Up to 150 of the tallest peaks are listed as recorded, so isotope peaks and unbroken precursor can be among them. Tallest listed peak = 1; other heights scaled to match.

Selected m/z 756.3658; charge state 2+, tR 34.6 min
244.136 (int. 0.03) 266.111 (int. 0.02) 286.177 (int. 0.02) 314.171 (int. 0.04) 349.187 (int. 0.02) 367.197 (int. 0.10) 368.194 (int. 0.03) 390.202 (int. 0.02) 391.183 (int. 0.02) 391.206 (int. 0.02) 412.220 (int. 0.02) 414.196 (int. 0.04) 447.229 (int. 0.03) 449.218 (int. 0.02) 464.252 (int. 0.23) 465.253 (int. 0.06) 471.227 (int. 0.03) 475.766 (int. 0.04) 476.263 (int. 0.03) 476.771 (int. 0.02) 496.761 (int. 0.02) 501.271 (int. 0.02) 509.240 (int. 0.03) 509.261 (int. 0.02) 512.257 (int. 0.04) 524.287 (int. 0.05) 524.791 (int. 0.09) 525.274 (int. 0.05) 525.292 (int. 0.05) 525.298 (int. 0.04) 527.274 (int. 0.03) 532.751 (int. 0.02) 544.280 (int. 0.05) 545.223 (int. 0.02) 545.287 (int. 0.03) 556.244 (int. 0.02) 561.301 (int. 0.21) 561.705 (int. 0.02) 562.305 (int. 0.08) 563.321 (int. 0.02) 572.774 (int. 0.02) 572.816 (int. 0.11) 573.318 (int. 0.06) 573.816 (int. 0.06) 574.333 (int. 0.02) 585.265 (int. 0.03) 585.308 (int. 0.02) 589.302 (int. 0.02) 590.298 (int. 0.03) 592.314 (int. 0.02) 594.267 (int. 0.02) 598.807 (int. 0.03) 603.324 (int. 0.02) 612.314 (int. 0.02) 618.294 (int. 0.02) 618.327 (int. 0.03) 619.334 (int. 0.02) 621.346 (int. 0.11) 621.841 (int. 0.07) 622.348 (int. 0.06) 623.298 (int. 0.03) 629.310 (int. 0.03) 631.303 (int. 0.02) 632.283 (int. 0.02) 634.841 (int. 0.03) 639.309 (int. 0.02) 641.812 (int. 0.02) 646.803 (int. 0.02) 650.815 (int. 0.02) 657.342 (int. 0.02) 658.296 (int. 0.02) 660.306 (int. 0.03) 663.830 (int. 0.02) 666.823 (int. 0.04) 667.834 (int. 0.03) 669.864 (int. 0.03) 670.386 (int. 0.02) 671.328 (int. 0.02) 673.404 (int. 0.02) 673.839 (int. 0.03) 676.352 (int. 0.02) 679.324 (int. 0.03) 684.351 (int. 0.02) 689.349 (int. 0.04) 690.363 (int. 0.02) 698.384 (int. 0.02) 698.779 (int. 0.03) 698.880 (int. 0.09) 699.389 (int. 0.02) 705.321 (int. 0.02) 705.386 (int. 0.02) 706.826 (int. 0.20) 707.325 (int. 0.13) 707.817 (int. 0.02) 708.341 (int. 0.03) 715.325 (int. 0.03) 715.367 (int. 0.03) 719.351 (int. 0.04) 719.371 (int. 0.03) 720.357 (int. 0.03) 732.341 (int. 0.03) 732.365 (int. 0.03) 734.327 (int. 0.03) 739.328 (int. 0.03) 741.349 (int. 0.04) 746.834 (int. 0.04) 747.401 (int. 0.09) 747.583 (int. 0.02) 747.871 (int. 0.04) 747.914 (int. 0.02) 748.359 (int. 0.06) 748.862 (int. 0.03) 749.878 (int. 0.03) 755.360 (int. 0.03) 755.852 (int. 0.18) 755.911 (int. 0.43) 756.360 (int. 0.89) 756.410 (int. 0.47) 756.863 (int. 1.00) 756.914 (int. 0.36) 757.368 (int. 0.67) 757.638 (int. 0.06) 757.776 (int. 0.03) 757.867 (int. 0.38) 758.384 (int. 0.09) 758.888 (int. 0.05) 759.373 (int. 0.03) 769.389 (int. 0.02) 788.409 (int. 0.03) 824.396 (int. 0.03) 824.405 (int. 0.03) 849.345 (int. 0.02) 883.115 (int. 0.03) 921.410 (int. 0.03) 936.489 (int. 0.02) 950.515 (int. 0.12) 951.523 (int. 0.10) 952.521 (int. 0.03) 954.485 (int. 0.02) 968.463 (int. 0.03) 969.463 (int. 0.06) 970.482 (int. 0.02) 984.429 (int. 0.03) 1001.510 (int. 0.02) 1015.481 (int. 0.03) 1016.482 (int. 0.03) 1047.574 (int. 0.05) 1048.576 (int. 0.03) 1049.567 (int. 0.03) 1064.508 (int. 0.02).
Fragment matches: {"244.136": "y2-H2O+", "585.265": "y11-NH3++", "618.327": "y6+", "658.296": "y12++", "660.306": "b6+", "689.349": "y7+", "706.826": "y13++", "707.325": "y13++ isotope", "756.360": "prec++", "756.863": "prec++ isotope", "757.368": "prec++ 2nd isotope", "757.867": "prec++ 3rd isotope", "1015.481": "y9+", "1016.482": "y9+ isotope", "1064.508": "b10+"}
Call: VPEGNYYAAVEGSR (high, 90%)
PTMs: none; Elemental formula: C66H98N18O23; Monoisotopic mass: 1510.7052 Da; Mass error: +7.8 ppm; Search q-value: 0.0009; Neutral mass: 1510.717 Da

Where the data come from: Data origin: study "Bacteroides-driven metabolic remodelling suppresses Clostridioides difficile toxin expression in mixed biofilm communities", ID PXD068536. Sample organism: Phocaeicola dorei CL02T00C15. Cleaved with trypsin. Mass spectrometer used: timsTOF Pro.